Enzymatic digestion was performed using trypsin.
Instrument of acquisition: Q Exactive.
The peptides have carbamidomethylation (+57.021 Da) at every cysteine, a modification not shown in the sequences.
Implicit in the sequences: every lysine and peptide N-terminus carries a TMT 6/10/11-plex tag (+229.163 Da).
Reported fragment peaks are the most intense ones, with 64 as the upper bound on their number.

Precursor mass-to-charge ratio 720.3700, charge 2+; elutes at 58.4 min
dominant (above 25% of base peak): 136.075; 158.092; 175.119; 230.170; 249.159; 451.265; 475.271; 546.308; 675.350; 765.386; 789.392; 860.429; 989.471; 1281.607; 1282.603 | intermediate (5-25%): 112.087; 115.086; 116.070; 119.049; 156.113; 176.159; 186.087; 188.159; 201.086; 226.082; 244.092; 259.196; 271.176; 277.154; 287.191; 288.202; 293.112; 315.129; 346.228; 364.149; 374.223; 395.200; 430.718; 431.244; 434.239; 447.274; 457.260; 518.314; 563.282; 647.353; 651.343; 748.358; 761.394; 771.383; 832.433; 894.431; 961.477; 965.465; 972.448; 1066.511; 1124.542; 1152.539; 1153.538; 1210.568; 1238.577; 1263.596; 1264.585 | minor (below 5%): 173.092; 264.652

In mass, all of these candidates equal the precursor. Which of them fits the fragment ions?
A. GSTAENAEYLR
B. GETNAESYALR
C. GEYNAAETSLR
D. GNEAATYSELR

(A)
The matched b and y ions number 18 for A, 5 for B, 5 for C and 5 for D.

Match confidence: high
Assigned peaks: 112.087 = imm R-NH3 | 136.075 = imm Y | 158.092 = y(1)-NH3 | 173.092 = internal TA | 175.119 = y(1) | 186.087 = internal NA | 201.086 = internal AE | 226.082 = internal EN-H2O | 230.170 = intact tag | 244.092 = internal EN | 249.159 = internal YL-CO | 259.196 = a(1) | 271.176 = y(2)-NH3 | 277.154 = internal YL | 287.191 = b(1) | 288.202 = y(2) | 293.112 = internal EY | 315.129 = internal AEN | 346.228 = a(2) | 364.149 = internal AEY | 374.223 = b(2) | 434.239 = y(3)-NH3 | 447.274 = a(3) | 451.265 = y(3) | 457.260 = b(3)-H2O | 475.271 = b(3) | 518.314 = a(4) | 546.308 = b(4) | 563.282 = y(4)-NH3 | 647.353 = a(5) | 651.343 = y(5) | 675.350 = b(5) | 748.358 = y(6)-NH3 | 761.394 = a(6) | 765.386 = y(6) | 771.383 = b(6)-H2O | 789.392 = b(6) | 832.433 = a(7) | 860.429 = b(7) | 894.431 = y(7) | 961.477 = a(8) | 965.465 = y(8) | 972.448 = b(8)-NH3 | 989.471 = b(8) | 1066.511 = y(9) | 1124.542 = a(9) | 1152.539 = b(9) | 1153.538 = y(10)